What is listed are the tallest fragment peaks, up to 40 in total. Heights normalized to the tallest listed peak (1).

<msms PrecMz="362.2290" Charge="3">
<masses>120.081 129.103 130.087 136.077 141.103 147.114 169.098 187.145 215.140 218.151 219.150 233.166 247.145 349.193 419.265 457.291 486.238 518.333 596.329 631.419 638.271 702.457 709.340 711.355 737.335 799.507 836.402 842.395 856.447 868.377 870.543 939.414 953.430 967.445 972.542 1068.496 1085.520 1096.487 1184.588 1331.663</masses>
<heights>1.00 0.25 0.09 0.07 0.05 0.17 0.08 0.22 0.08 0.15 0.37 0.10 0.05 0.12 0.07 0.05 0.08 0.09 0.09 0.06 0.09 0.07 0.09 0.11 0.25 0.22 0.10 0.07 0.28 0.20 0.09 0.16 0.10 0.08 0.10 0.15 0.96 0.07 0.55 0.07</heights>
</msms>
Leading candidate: TIAPALVSK[Carbamidomethyl]K
Match confidence: leaning, 75%
Close rivals: none close
What each peak is:
ion	m/z
y1-H2O	129.103
y1-NH3	130.087
y1	147.114
a2	187.145
b2	215.140
y3	419.265
y4	518.333
y5	631.419
y6	702.457
y7	799.507
y8	870.543

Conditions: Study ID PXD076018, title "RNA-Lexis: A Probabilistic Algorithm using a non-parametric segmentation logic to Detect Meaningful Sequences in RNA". Species of origin: Homo sapiens. The enzyme used for digestion was trypsin. Data were collected on Orbitrap Exploris 480. These are deconvoluted peaks, so an ion of higher charge, the precursor included, can appear at its 1+ m/z.